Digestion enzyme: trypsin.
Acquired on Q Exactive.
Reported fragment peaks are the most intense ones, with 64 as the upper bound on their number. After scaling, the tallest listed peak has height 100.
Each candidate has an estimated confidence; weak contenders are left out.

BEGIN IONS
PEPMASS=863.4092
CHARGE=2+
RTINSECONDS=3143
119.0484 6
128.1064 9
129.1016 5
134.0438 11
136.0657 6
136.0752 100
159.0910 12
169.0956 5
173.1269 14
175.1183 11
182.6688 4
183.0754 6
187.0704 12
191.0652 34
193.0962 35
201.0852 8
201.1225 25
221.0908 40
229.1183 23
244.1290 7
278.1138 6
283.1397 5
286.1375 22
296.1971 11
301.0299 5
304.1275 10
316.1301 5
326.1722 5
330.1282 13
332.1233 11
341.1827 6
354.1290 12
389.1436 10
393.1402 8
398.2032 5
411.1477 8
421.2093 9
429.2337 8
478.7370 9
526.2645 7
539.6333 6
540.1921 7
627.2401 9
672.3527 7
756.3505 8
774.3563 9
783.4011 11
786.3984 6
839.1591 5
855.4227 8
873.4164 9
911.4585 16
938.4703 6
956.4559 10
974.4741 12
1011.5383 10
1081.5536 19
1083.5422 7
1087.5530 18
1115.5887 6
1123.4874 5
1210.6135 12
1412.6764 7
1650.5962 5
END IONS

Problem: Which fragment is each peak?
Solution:
m/z 175.1183: y1+
m/z 526.2645: y4+
m/z 783.4011: y6+
m/z 911.4585: y7+
m/z 1081.5536: y9+
m/z 1210.6135: y10+
m/z 201.0852: b2+
m/z 330.1282: b3+
m/z 183.0754: b2-H2O+
m/z 627.2401: b5-H2O+
m/z 421.2093: int KEY
m/z 136.0752: imm. Y
m/z 159.0910: imm. W

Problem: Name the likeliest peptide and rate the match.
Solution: EAEWEAVQKEYSTR (highly likely)

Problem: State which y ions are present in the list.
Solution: y1, y4, y6, y7, y9 and y10.

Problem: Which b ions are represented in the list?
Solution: b2 and b3.

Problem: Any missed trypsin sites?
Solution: 1 left uncut: after K9.

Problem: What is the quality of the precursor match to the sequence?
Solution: A theoretical m/z of 863.4076 puts the error at +1.9 ppm.